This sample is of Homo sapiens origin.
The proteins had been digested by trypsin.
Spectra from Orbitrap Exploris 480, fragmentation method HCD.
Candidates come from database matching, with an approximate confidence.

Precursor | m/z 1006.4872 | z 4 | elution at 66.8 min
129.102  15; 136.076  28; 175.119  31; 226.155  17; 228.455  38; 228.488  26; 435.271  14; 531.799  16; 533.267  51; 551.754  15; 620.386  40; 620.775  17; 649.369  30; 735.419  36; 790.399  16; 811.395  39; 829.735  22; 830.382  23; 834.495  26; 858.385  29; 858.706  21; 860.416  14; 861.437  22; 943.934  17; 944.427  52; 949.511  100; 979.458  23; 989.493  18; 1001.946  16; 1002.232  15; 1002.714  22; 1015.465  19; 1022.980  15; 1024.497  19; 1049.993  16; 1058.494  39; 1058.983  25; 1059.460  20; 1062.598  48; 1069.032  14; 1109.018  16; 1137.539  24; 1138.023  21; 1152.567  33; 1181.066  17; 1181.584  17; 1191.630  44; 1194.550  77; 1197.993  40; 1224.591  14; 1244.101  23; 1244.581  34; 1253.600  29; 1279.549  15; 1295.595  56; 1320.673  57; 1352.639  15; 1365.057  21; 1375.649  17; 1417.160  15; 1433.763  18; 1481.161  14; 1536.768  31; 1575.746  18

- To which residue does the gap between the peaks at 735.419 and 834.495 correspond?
  For a gap of 99.076, the match is valine (V), with residue mass 99.068.

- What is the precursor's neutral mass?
  By the relation M = (m/z − 1.00728) × 4, M is 4021.920 Da.

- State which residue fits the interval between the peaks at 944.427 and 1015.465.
  The distance between the peaks is 71.038, which fits the residue mass of alanine (A), 71.037.

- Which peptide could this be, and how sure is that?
  RVDVEESEASSSVSISHSASATGNVCIEEIDVDGKFIR
Match probability: 99%

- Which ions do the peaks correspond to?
  175.119 = y1; 435.271 = y3; 531.799 = y9^2; 551.754 = b10^2; 620.386 = y5; 735.419 = y6; 829.735 = b25^3; 834.495 = y7; 943.934 = b18^2; 944.427 = b8; 949.511 = y8; 979.458 = b19^2; 1002.232 = parent-NH3^4; 1015.465 = b9; 1022.980 = b20^2; 1024.497 = y19-H2O^2; 1049.993 = b21-NH3^2; 1058.494 = b21^2; 1062.598 = y9; 1069.032 = y20^2; 1109.018 = b22^2; 1137.539 = b23^2; 1181.066 = y22^2; 1191.630 = y10; 1194.550 = b24^2; 1224.591 = y23^2; 1244.101 = b25^2; 1295.595 = b26^2; 1320.673 = y11; 1375.649 = b13; 1433.763 = y12; 1481.161 = b29^2; 1536.768 = y13; 1575.746 = b15

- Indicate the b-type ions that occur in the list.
  b8, b9, b10, b13, b15, b18, b19, b20, b21, b22, b23, b24, b25, b26 and b29.